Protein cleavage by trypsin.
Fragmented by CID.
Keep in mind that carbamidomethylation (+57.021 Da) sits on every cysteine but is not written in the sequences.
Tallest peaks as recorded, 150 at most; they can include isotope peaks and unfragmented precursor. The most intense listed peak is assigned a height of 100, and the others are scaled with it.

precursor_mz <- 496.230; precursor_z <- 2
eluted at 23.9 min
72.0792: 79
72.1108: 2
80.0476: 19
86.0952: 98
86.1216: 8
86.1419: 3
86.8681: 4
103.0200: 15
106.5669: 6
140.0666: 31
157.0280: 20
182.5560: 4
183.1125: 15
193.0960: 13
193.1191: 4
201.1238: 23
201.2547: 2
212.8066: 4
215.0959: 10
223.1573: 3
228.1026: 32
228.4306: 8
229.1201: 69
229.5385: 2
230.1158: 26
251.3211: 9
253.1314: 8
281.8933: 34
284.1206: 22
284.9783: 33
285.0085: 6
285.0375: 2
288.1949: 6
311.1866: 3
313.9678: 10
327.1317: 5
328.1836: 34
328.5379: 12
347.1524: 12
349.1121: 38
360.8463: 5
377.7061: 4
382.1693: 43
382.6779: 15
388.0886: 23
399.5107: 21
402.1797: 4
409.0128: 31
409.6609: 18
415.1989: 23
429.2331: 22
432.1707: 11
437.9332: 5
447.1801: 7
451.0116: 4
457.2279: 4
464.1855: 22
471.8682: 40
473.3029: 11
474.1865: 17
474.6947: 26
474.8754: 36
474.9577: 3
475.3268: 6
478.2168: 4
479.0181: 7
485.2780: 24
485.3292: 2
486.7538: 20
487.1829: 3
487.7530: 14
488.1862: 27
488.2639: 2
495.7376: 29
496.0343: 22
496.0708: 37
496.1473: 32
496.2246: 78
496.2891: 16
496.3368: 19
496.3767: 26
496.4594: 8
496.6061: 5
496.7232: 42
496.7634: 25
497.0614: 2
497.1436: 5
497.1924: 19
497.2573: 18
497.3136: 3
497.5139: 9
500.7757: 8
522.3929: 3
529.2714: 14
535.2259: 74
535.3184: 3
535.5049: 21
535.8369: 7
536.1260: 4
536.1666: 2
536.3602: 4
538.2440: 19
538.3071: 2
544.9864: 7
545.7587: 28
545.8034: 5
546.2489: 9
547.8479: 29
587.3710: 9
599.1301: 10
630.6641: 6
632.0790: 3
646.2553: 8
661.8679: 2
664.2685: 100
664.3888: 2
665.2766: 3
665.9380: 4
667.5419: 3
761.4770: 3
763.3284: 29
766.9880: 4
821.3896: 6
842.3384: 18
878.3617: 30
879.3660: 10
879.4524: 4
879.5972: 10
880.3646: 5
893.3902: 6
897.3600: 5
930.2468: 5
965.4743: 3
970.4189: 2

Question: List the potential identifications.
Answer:
#1 LDVEAECR [firm, 99%]

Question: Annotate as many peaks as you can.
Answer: imm. V 72.08; imm. L/I 86.10; a2 201.12; b2 229.12; b3 328.18; y6 2+ 382.17; a4 429.23; b4 457.23; y3 464.19; prec 2+ 496.22; y4 535.23; y5-H2O 646.26; y5 664.27; y5 iso1 665.28; y6 763.33; y7 878.36; y7 iso1 879.37; y7 iso2 880.36

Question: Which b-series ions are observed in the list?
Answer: b2, b3 and b4.

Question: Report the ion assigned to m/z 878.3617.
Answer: m/z 878.3617 is y7: the last 7 residues (DVEAECR), charge 1+.

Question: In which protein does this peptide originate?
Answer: Glycerol-3-phosphate dehydrogenase (glpA, I3R4Z5), residues 378 to 385.

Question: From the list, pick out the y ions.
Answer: y3, y4, y5, y6 and y7.